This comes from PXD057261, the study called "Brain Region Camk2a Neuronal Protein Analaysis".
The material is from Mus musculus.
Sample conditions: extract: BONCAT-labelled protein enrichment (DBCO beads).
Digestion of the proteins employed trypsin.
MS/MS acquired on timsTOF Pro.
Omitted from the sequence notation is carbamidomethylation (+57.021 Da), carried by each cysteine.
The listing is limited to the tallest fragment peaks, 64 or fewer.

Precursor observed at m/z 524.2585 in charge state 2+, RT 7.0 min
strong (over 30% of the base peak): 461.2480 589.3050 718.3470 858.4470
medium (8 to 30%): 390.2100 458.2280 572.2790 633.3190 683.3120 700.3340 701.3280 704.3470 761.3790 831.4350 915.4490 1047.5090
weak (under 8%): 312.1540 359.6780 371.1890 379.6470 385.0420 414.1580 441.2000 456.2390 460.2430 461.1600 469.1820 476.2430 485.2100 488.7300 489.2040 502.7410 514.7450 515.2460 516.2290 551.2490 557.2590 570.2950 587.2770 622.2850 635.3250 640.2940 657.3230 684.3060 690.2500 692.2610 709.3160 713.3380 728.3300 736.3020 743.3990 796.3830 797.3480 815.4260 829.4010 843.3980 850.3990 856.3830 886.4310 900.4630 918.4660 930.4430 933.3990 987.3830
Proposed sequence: ESLEQAQSR
Reliability: 0.99
Alternatives: none
Monoisotopic mass: 1046.4993 Da
Precursor mass error: +3.0 ppm
Share of listed intensity explained: 62%
Bond coverage: 6 of 8
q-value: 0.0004
Protein's organism: Mus musculus
Measured neutral mass: 1046.502 Da
Annotated peaks: 312.1540 -> b3-H2O | 359.6780 -> y6 2+ | 390.2100 -> y3 | 441.2000 -> b4-H2O | 458.2280 -> int(SLEQ) | 461.2480 -> y4 | 572.2790 -> y5-NH3 | 589.3050 -> y5 | 640.2940 -> b6-H2O | 700.3340 -> y6-H2O | 701.3280 -> y6-NH3 | 718.3470 -> y6 | 831.4350 -> y7 | 900.4630 -> y8-H2O | 918.4660 -> y8 | 1047.5090 -> precursor